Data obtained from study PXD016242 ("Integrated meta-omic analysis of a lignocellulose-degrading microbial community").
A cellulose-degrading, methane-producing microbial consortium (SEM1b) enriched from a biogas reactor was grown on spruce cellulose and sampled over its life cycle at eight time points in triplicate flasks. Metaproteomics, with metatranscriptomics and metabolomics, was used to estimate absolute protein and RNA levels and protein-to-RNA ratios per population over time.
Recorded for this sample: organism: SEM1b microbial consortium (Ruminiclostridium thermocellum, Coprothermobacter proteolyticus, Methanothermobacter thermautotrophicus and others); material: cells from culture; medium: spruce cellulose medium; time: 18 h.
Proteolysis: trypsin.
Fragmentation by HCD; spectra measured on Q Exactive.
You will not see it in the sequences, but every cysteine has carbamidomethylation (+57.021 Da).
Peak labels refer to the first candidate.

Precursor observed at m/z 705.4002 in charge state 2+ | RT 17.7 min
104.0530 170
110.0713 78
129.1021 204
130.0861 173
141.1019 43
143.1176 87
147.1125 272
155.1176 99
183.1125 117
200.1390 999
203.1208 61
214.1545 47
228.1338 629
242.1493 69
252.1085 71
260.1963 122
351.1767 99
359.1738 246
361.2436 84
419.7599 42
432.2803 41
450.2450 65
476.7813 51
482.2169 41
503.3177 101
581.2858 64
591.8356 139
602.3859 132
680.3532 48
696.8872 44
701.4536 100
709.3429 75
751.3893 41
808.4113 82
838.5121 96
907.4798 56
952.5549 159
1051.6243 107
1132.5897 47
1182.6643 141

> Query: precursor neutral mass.
The calculation (m/z − 1.00728) × 2 returns 1408.786 Da.

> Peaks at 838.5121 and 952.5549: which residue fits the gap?
Gap: 114.0428 | Match: asparagine (N) | Residue mass: 114.0429

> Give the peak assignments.
104.0530 M immonium | 110.0713 H immonium | 129.1021 y1-H2O+ | 130.0861 y1-NH3+ | 147.1125 y1+ | 200.1390 a2+ | 228.1338 b2+ | 242.1493 int(VAA) | 252.1085 int(NH) | 260.1963 y2+ | 351.1767 int(VNH) | 359.1738 b3+ | 361.2436 y3+ | 419.7599 y8++ | 432.2803 y4+ | 450.2450 int(VNHV) | 476.7813 y9++ | 482.2169 int(MVNH) | 503.3177 y5+ | 591.8356 y11++ | 602.3859 y6+ | 696.8872 p-NH3++ | 701.4536 y7+ | 709.3429 b6+ | 808.4113 b7+ | 838.5121 y8+ | 907.4798 b8+ | 952.5549 y9+ | 1051.6243 y10+ | 1132.5897 b11-H2O+ | 1182.6643 y11+

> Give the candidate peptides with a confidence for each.
NIMVNHVVAATLK (prob. 99%)

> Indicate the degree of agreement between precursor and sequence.
Calculated m/z 705.4003 implies an error of -0.1 ppm.

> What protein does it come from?
Methyl-coenzyme M reductase I subunit beta (mcrB, O27236, Methanothermobacter thermautotrophicus), residues 194 to 206.